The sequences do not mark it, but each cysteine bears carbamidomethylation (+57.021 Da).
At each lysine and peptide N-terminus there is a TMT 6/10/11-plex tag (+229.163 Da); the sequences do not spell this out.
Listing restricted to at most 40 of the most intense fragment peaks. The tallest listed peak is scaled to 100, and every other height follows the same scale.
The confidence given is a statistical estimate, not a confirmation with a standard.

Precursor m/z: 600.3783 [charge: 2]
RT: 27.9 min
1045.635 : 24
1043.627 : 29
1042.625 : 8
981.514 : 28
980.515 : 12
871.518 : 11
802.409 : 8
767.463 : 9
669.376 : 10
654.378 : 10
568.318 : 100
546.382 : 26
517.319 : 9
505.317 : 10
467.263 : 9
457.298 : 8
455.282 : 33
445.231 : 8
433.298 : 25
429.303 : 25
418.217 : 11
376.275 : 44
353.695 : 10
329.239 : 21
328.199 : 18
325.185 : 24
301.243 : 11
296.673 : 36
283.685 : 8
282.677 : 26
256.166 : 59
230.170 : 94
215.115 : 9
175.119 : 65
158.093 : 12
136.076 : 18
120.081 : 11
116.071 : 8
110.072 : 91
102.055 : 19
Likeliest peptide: VSTHLGK
P(correct): 99%
PTMs: only the fixed ones; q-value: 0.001; Organism: Rattus norvegicus; Measured neutral mass: 1198.742 Da; Residues the ladder does not order: S2-T3
Marked peaks: whole tag at 230.170, immonium H at 110.072, y1 at 376.275, y3 at 546.382, y2 at 433.298, b1 at 329.239, y6 at 871.518, a1 at 301.243, b4 at 654.378, b5 at 767.463, b3 at 517.319

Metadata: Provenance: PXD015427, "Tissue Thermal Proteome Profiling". Organism(s): Rattus norvegicus. Proteolytic enzyme: trypsin. Tandem mass spectra were obtained on Q Exactive by means of HCD fragmentation.